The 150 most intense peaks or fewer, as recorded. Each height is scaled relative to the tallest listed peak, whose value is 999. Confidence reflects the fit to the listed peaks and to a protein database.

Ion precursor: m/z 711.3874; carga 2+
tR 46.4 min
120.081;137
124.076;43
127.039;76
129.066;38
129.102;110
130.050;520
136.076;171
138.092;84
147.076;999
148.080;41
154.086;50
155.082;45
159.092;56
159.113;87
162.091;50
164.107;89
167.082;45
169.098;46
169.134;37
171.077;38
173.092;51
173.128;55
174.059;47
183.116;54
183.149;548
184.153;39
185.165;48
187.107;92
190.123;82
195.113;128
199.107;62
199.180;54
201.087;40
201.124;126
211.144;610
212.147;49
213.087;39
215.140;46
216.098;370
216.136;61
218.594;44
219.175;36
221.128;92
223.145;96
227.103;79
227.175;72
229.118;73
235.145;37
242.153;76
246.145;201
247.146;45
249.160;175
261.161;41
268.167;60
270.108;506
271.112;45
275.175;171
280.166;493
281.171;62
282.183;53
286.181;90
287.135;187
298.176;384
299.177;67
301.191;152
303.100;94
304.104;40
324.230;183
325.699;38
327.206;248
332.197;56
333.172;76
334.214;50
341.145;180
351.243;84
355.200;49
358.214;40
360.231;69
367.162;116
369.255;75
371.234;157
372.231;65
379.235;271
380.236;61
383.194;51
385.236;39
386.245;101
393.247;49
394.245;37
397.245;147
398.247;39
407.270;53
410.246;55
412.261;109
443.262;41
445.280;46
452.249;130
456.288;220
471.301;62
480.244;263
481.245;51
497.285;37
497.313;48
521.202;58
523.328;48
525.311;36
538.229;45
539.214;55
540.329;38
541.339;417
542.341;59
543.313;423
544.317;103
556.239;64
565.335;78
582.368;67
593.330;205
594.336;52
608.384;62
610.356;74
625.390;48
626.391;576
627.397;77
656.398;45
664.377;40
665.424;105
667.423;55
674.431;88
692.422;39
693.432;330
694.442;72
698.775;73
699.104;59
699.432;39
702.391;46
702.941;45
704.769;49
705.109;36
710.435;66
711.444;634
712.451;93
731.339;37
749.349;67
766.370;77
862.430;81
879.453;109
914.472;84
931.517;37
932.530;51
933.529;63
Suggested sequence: TNAPGDPIIPISVQ, 0.99
PTMs: none
Chemical formula: C63H104N16O21
Share of listed intensity explained: 37%
Cleavages seen: 7 of 13
Source protein: Obg-like ATPase 1 (AA0117_g406, A0A177DR45)
Residues: 254-267
Residues the ladder does not order: T1-N2, P4-D6, P7-I8, P10-S12
Peak identities: y1 147.076 | y1-NH3 130.050 | b3-NH3 270.108 | internal PIS-H2O 280.166 | y5 543.313 | internal PIS 298.176 | b2 216.098 | internal PGDPI 480.244 | internal PGDPII 593.330 | y2 246.145 | b3 287.135 | internal PII 324.230 | internal APGD 341.145 | internal PISV 397.245 | b4-NH3 367.162 | b9 879.453 | y5 iso1 544.317 | b9-NH3 862.430 | b8 766.370 | y2-NH3 229.118 | b8-NH3 749.349 | internal PIS iso1 299.177 | b6 556.239 | internal PIS-H2O iso1 281.171 | b6-NH3 539.214 | internal PGDPII iso1 594.336 | internal PGDPI iso1 481.245 | internal GDPI 383.194 | y2 iso1 247.146 | b3-NH3 iso1 271.112 | b6-H2O 538.229 | y6 656.398 | y1 iso1 148.080 | internal PISV iso1 398.247 | y1-H2O 129.066

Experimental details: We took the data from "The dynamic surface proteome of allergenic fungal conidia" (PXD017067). The sample: organism: Alternaria alternata; material: resting conidia. The peptides result from digestion with trypsin. Instrument: Q Exactive.